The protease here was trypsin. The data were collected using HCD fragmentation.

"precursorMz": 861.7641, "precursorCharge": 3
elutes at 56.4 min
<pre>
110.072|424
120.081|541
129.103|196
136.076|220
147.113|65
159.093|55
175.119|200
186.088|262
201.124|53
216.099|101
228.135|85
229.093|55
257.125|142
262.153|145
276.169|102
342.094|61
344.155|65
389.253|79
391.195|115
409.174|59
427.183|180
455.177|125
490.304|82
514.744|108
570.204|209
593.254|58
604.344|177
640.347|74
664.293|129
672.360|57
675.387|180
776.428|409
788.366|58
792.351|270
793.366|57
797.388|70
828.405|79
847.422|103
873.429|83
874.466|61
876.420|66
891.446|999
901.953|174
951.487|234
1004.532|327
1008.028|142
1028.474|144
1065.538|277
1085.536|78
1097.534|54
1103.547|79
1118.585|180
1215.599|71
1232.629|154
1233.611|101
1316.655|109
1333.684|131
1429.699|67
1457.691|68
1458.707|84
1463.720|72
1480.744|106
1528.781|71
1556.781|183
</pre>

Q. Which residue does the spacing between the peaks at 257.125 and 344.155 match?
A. gap=87.030; residue=serine (S); residue mass=87.032

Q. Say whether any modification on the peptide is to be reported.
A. No, nothing to report.

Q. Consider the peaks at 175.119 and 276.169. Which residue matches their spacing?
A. The match is threonine (T): gap 101.050, residue mass 101.048.

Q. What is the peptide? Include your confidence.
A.
* ANASQYGLAAGVFTNNLDTANTLTR - very strong, 99%

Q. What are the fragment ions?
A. [(120.08, "imm(F)"), (136.08, "imm(Y)"), (175.12, "y1"), (186.09, "b2"), (216.10, "internal SQ"), (228.14, "internal NL"), (229.09, "internal NN"), (257.13, "b3"), (276.17, "y2"), (344.16, "b4"), (389.25, "y3"), (490.30, "y4"), (604.34, "y5"), (675.39, "y6"), (776.43, "y7"), (788.37, "b8-NH3"), (873.43, "y8-H2O"), (876.42, "b9"), (891.45, "y8"), (1004.53, "y9"), (1085.54, "b12-H2O"), (1103.55, "b12"), (1118.59, "y10"), (1215.60, "y11-NH3"), (1232.63, "y11"), (1233.61, "b13-NH3"), (1316.66, "y12-NH3"), (1333.68, "y12"), (1463.72, "y13-NH3"), (1480.74, "y13")]

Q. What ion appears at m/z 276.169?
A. Ion: y2. m/z: 276.169. Corresponds to the last 2 residues (TR), charge 1+.

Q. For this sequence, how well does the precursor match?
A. theoretical_mz=861.7648; error=-0.8 ppm.